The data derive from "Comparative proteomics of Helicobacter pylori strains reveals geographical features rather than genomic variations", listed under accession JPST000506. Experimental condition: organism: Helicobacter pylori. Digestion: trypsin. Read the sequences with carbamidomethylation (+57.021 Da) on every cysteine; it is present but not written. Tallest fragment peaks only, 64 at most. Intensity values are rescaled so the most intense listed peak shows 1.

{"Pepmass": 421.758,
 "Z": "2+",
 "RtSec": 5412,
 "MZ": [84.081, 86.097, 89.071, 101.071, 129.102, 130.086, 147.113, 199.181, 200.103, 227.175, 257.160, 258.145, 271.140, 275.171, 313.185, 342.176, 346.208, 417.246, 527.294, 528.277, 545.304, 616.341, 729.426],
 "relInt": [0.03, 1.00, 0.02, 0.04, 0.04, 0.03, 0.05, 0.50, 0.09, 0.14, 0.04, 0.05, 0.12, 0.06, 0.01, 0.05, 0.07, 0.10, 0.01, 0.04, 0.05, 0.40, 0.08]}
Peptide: LLAQAAQK
Confidence: confident, 99%
Mods: none
Calculated mass: 841.5022 Da
Cleavages seen: 7 of 7
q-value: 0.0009
Identified fragments: {"84.081": "Imm-K-NH3", "86.097": "Imm-L/I", "101.071": "Imm-Q", "129.102": "y1-H2O", "130.086": "y1-NH3", "147.113": "y1", "199.181": "a2", "200.103": "internal AQ", "227.175": "b2", "257.160": "y2-H2O", "258.145": "y2-NH3", "271.140": "internal AQA", "275.171": "y2", "313.185": "internal LAQ", "342.176": "internal AQAA", "346.208": "y3", "417.246": "y4", "528.277": "y5-NH3", "545.304": "y5", "616.341": "y6", "729.426": "y7"}